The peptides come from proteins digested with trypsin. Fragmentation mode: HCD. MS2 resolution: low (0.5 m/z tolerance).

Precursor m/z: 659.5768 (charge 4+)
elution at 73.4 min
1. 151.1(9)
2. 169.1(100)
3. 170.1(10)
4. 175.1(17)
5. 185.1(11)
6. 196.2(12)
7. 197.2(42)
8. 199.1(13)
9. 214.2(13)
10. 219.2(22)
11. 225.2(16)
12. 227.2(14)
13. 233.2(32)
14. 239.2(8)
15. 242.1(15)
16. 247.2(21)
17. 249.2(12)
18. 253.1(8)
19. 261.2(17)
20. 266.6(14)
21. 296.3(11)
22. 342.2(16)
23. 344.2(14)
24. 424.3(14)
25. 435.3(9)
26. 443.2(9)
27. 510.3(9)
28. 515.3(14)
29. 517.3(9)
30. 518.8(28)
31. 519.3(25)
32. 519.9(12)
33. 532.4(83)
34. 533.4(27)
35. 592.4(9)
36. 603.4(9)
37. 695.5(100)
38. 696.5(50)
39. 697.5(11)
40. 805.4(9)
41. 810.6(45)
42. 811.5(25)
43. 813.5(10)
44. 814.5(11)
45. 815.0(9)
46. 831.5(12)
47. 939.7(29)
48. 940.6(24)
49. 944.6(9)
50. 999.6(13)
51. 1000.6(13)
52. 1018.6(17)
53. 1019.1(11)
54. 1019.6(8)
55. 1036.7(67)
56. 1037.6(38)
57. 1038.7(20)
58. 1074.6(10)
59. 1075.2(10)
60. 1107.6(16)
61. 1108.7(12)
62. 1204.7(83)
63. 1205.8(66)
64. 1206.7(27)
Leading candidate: [Carbamidomethyl]-SPVFLYEDHTGKPAPEDYPLFR
Assignment confidence: tentative, 55%
Competing matches: SPVFLYEDH[Carbamidomethyl]TGKPAPEDYPLFR [doubtful, 5%]
Fragment matches (top candidate): 175.1 is y1 | 214.2 is a2 | 242.1 is b2 | 435.3 is y3 | 532.4 is y4 | 533.4 is y4 13C | 695.5 is y5 | 696.5 is y5 13C | 810.6 is y6 | 811.5 is y6 13C | 814.5 is y14++ | 831.5 is y21+++ | 939.7 is y7 | 1036.7 is y8 | 1037.6 is y8 13C | 1074.6 is y18++ | 1107.6 is y9 | 1108.7 is y9 13C | 1204.7 is y10 | 1205.8 is y10 13C